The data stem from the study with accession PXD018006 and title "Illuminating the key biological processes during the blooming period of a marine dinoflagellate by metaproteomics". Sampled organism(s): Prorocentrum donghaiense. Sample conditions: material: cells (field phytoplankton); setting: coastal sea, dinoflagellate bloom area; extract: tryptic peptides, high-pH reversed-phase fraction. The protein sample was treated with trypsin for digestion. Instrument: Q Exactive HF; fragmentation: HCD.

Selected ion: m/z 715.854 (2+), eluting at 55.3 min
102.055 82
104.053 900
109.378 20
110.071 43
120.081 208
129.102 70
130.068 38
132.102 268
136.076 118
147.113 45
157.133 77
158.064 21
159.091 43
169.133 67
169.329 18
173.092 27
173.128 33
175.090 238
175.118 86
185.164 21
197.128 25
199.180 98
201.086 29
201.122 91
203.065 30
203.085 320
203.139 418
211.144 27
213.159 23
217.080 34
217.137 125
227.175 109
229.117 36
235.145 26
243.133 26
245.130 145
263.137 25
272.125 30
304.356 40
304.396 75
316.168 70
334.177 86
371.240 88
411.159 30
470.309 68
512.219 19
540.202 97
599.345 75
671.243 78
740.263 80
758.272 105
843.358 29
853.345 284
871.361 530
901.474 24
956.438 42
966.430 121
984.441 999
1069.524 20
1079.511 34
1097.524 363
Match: TGDHEMSLLLMAL
Assignment confidence: 99%
Mods: none; Cleavages seen: 9 of 12; Cleavage: one end was not made by the enzyme
Assigned peaks: 132.102 y1, 203.139 y2, 334.177 y3, 411.159 b4, 540.202 b5, 671.243 b6, 758.272 b7, 871.361 b8, 984.441 b9, 1097.524 b10, 316.168 y3-18, 740.263 b7-18, 853.345 b8-18, 966.430 b9-18, 1079.511 b10-18, 843.358 a8, 1069.524 a10, 173.128 int(SL-28), 175.090 int(MA-28), 199.180 int(LL-28), 201.122 int(SL), 203.085 int(MA), 217.137 int(LM-28), 227.175 int(LL), 245.130 int(LM), 102.055 imm E, 104.053 imm M, 110.071 imm H